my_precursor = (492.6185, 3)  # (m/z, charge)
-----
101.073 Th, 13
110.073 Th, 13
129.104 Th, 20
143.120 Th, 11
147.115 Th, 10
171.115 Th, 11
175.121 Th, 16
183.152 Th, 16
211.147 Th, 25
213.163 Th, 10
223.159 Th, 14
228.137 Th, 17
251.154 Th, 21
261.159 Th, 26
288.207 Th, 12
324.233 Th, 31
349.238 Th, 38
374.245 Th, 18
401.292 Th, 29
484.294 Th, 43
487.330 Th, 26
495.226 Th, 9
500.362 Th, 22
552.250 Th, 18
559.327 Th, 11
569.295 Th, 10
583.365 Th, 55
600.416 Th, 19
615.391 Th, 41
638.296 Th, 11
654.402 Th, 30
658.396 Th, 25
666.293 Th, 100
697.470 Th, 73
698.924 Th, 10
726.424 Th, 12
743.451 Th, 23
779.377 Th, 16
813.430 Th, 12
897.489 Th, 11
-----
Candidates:
1. HIEDGNLPLLINK [99%]
PTMs: none; Elemental formula: C66H110N18O20; Theoretical neutral mass: 1474.8144 Da; Precursor error: +13.1 ppm; Matched intensity: 56%; Protein's organism: Carnobacterium maltaromaticum; Precursor neutral mass: 1474.834 Da
Fragment ions: {"110.073": "immonium H", "129.104": "y1-H2O", "147.115": "y1", "183.152": "int. LP-CO", "211.147": "int. LP", "223.159": "a2", "228.137": "int. NL", "251.154": "b2", "261.159": "y2", "324.233": "int. LPL", "349.238": "y6²⁺", "374.245": "y3", "487.330": "y4", "495.226": "b4", "552.250": "b5", "600.416": "y5", "638.296": "a6", "666.293": "b6", "697.470": "y6", "779.377": "b7"}

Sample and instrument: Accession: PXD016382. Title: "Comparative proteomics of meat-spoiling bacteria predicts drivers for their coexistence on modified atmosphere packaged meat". Digestion enzyme: trypsin. Instrument: Q Exactive HF-X (fragmentation by HCD).